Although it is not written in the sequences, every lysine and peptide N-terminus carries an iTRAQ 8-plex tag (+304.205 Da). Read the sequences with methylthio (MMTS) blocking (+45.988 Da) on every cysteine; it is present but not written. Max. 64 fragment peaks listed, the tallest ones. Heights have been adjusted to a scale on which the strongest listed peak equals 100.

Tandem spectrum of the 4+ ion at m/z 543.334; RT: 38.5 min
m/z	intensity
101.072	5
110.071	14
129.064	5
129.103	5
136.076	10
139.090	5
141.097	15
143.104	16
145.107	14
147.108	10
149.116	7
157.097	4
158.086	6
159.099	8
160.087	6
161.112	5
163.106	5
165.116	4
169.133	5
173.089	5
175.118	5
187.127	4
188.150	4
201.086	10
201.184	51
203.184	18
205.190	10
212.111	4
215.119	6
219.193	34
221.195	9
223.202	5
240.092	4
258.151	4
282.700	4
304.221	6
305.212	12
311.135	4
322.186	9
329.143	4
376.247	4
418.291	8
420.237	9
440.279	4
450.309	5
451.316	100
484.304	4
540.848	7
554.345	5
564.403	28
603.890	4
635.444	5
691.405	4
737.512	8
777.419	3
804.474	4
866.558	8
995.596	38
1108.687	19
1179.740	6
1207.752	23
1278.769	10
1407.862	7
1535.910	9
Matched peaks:
immonium Q	101.072
y2 2+	282.700
whole tag	305.212
AEQ-H2O internal	311.135
AEQ internal	329.143
y1	451.316
y2	564.403
y3	635.444
b1	737.512
b2	866.558
b3	995.596
b4	1108.687
b5	1207.752
b6	1278.769
b8	1535.910
Leading candidate: KEELVAEQALK
ID confidence: likely
Other possibilities: KEELVAEQAIK [long shot]
Mass alone cannot separate the I and L versions.
Precursor neutral mass: 2169.307 Da

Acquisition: Sample: Homo sapiens. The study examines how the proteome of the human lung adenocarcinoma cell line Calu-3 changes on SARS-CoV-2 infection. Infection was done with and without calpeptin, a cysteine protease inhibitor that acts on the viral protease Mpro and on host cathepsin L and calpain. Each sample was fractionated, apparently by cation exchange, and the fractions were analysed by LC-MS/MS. The sample: strain: Calu-3; material: cells. The proteins underwent trypsin digestion. Instrument: TripleTOF 5600.